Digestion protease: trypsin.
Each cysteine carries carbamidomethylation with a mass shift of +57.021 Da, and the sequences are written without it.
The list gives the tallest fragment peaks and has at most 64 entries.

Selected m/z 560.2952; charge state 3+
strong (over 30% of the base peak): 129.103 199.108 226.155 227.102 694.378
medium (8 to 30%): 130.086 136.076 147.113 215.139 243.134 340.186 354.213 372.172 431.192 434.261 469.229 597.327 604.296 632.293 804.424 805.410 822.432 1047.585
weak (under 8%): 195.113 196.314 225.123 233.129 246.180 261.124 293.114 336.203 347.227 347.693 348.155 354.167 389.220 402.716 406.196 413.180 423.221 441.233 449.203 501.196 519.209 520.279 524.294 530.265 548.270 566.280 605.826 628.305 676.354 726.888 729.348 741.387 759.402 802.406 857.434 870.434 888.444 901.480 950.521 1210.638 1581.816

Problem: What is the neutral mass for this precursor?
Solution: Evaluating 3 × (m/z − 1.00728) gives 1677.864 Da.

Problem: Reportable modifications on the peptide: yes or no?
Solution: The answer is no.

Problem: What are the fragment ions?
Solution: 129.103: y_1-H2O; 130.086: y_1-NH3; 136.076: imm Y; 147.113: y_1; 199.108: a_2; 215.139: internal-EL-CO; 225.123: internal-EL-H2O; 226.155: internal-PK; 227.102: b_2; 233.129: internal-YP-CO; 243.134: internal-EL; 246.180: y_2; 261.124: internal-YP; 293.114: internal-EY; 340.186: b_3; 347.227: y_3; 347.693: y_6(2+); 348.155: internal-PYS; 354.213: internal-PKQ; 389.220: internal-YPK; 402.716: y_7-H2O(2+); 406.196: internal-LEY; 434.261: y_4; 441.233: a_4; 449.203: internal-PYST; 469.229: b_4; 524.294: y_9(2+); 548.270: internal-PYSTV; 597.327: y_5; 604.296: a_5; 605.826: y_10(2+); 632.293: b_5; 694.378: y_6; 726.888: y_12(2+); 729.348: b_6; 804.424: y_7-H2O; 805.410: y_7-NH3; 822.432: y_7; 857.434: b_7; 950.521: y_8; 1047.585: y_9; 1210.638: y_10; 1581.816: y_13

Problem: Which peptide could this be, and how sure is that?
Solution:
1) PELEYPKQPYSTVK	very high

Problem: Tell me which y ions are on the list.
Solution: y1, y2, y3, y4, y5, y6, y7, y8, y9, y10, y12 and y13.

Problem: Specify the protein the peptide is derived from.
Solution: Flavin-nucleotide-binding protein (SMACR_03861, A0A8S8ZK57), residues 2 to 15.

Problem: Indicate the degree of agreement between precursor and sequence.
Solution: The expected m/z is 560.2944, making the error +1.4 ppm.

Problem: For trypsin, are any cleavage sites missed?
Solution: 1 found, after K7.